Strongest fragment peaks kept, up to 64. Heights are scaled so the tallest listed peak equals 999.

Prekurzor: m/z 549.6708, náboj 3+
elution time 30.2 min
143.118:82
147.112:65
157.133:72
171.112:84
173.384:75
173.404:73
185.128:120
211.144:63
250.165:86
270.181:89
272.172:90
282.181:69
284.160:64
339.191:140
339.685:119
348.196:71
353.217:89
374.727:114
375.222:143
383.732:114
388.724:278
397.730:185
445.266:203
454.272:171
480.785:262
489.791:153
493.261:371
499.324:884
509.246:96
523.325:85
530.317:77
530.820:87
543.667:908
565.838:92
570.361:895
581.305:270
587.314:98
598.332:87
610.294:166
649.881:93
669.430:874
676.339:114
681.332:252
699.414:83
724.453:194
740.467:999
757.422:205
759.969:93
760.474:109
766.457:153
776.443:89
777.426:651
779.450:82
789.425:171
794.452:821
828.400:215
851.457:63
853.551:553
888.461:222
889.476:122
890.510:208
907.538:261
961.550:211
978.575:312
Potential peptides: {"QAIREPVLAVAPALAK": "firm, 99%"}
PTMs: none | Chemical formula: C75H131N21O20 | Calculated mass: 1645.9879 Da | Mass error: +1.6 ppm | Explained intensity: 78% | Backbone bonds with an ion: 10 of 15 | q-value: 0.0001 | Source protein: NADH-quinone oxidoreductase (nqo3, A0A0D8FYQ4) | Position in protein: 763-778 | Organism: Ferrimicrobium acidiphilum
Peak annotations: AV-CO internal 143.12, y(1) 147.11, AI-CO internal 157.13, AV internal 171.11, AI internal 185.13, y(5)++ 250.17, PAL internal 282.18, b(6)-H2O++ 339.19, b(6)-NH3++ 339.69, b(6)++ 348.20, APAL internal 353.22, b(7)-H2O++ 388.72, b(7)++ 397.73, b(8)-H2O++ 445.27, b(8)++ 454.27, b(9)-H2O++ 480.79, b(9)++ 489.79, y(5) 499.32, b(10)-H2O++ 530.32, b(10)-H2O++ isotope 530.82, p-H2O+++ 543.67, b(11)-H2O++ 565.84, y(6) 570.36, b(5)-NH3 581.31, b(5) 598.33, b(13)-H2O++ 649.88, y(7) 669.43, y(14)++ 724.45, y(8) 740.47, y(15)++ 759.97, y(15)++ isotope 760.47, a(7) 766.46, b(7)-H2O 776.44, b(7)-NH3 777.43, b(7) 794.45, y(9) 853.55, b(8)-NH3 890.51, b(8) 907.54, b(9)-NH3 961.55, b(9) 978.58
Probably co-isolated: GVLFATGGYGR [z=2] - b(3) 270.18, y(5) 509.25, y(6) 610.29, y(7) 681.33, y(8) 828.40

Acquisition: Sample: Ferrimicrobium acidiphilum DSM 19497. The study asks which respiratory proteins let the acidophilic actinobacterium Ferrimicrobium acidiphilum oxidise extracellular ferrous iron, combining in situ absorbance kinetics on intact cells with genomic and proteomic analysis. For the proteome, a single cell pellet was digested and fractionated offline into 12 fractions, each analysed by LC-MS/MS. Conditions of this sample: run type: fraction series; strain: DSM 19497; material: cells; fraction: basic reverse phase fraction 11. Enzyme used for proteolysis: trypsin. These are HCD spectra acquired on Orbitrap Fusion.